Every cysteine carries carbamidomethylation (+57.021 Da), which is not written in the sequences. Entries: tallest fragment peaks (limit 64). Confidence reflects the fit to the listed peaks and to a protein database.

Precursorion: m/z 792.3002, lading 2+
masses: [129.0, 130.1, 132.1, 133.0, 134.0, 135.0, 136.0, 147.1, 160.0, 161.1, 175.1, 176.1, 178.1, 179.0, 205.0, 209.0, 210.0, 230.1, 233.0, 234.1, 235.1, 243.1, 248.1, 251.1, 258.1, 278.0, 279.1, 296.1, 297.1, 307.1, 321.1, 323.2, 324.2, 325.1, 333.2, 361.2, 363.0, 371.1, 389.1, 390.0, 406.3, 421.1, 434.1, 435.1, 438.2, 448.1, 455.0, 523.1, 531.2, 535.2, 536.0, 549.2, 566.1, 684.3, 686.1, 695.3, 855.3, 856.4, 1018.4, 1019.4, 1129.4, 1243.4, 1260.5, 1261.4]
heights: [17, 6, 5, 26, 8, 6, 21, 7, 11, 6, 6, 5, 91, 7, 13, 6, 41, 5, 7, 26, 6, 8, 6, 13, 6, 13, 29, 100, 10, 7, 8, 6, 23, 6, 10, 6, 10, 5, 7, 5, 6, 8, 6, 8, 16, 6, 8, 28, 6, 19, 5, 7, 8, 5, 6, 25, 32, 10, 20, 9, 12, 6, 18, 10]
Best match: CYNQYCCSDVSK 0.99
Modifications: only the fixed ones
Calculated monoisotopic mass: 1582.5850 Da
Error: +0.5 ppm
Bond coverage: 10 of 11
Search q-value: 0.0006
Neutral mass: 1582.586 Da
Order not fixed by the main ion series: C1-Y2
Fragment matches: y_1-H2O at 129.0; a_1 at 133.0; imm. Y at 136.0; y_1 at 147.1; y_2 at 234.1; a_2 at 296.1; b_2-NH3 at 307.1; b_2 at 324.2; y_3 at 333.2; b_3-NH3 at 421.1; b_3 at 438.2; y_4 at 448.1; y_5 at 535.2; y_5 13C at 536.0; b_4-NH3 at 549.2; b_4 at 566.1; y_6 at 695.3; y_7 at 855.3; y_7 13C at 856.4; y_8 at 1018.4; y_8 13C at 1019.4; y_9-NH3 at 1129.4; y_10-NH3 at 1243.4; y_10 at 1260.5; y_10 13C at 1261.4

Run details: Peptides were generated by digestion with trypsin. Fragmentation was carried out by HCD. Fragments were measured at unit resolution, so match them within 0.5 m/z.